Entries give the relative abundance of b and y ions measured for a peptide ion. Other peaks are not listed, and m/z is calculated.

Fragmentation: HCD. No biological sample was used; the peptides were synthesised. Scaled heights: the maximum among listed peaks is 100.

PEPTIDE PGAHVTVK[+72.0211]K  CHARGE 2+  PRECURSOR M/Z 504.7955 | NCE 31
147.113 [100] y1
347.229 [97] y2
363.178 [74] b4
547.345 [65] y4
646.413 [61] y5
456.269 [59] y8^2
392.240 [59] y6^2
155.081 [56] b2
462.246 [53] b5
662.362 [45] b7
226.119 [38] b3
783.472 [34] y6
862.478 [28] b8
911.531 [25] y8
563.294 [25] b6
427.758 [22] y7^2
446.297 [19] y3
854.509 [14] y7
282.150 [13] b6^2
431.743 [8] b8^2
231.627 [1] b5^2
323.710 [1] y5^2

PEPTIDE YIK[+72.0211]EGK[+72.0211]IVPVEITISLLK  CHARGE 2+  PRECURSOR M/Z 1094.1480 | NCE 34
1112.693 [100] y10
1211.761 [51] y11
477.271 [46] b3
1324.845 [33] y12
1581.983 [24] y14
460.313 [24] y4
674.445 [20] y6
606.313 [15] b4
916.571 [14] y8
863.451 [13] b6
573.397 [10] y5
663.335 [10] b5
277.155 [10] b2
147.113 [9] y1
260.197 [8] y2
1711.025 [8] y15
1075.603 [7] b8
787.529 [6] y7
1524.961 [6] y13
373.281 [5] y3
976.535 [4] b7

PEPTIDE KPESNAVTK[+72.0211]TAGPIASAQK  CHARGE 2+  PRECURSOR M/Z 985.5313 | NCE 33
771.436 [100] y8
1244.684 [97] y12
433.241 [89] y4
504.278 [88] y5
726.378 [72] b7
943.521 [70] y10
1256.648 [67] b12
1143.637 [57] y11
1199.627 [56] b11
346.208 [56] y3
714.414 [55] y7
842.473 [53] y9
1027.542 [43] b9
627.310 [39] b6
1128.589 [38] b10
1343.753 [37] y13
827.426 [35] b8
275.171 [34] y2
1615.865 [32] y16
355.198 [29] b3
677.354 [28] b13^2
226.155 [26] b2
147.113 [23] y1
1466.785 [23] b14
1537.822 [23] b15
1695.891 [20] b17
556.273 [18] b5
442.230 [18] b4
1414.790 [17] y14

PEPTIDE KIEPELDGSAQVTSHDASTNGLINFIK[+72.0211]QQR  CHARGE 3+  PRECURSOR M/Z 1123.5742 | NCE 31
371.229 [100] b3
1499.747 [95] y27^2
1005.548 [74] y7
631.352 [46] y4
854.413 [43] b16^2
431.236 [40] y3
1272.644 [36] y23^2
744.436 [32] y5
1126.046 [31] b22^2
1182.588 [29] b23^2
175.119 [27] y1
891.505 [27] y6
889.931 [26] b17^2
825.435 [24] b7
1330.157 [24] y24^2
1288.737 [23] y10
1069.503 [20] b21^2
1040.993 [18] b20^2
933.447 [18] b18^2
1661.897 [16] y14
1313.143 [16] b25^2
1239.609 [15] b24^2
1503.828 [15] y12
1776.924 [14] y15
1590.860 [14] y13
1564.268 [13] y28^2
1402.780 [13] y11
1368.701 [12] b13
597.324 [12] b5
1051.535 [11] y18^2
303.178 [11] y2
1369.685 [11] b26^2
710.408 [10] b6
983.971 [10] b19^2
957.495 [10] y16^2
1267.653 [10] b12
1001.011 [10] y17^2
242.186 [8] b2
1168.584 [8] b11
1165.098 [8] y20^2
1386.699 [7] y25^2
1455.733 [7] b14
1040.526 [5] b10
796.899 [5] b15^2
1101.069 [5] y19^2
1469.743 [4] b27^2
1244.133 [4] y22^2
413.221 [3] b7^2
1231.716 [3] y9
503.277 [3] y7^2
1597.802 [3] b29^2
882.457 [3] b8
1913.983 [2] y16
468.282 [2] b4
1200.617 [2] y21^2
372.722 [2] y5^2
831.452 [2] y14^2
969.489 [1] b9
1778.856 [1] b17
634.330 [1] b12^2
888.966 [1] y15^2
684.854 [1] b13^2
1592.792 [1] b15
1620.810 [1] y29^2
1451.220 [1] y26^2
1865.888 [1] b18
1966.935 [1] b19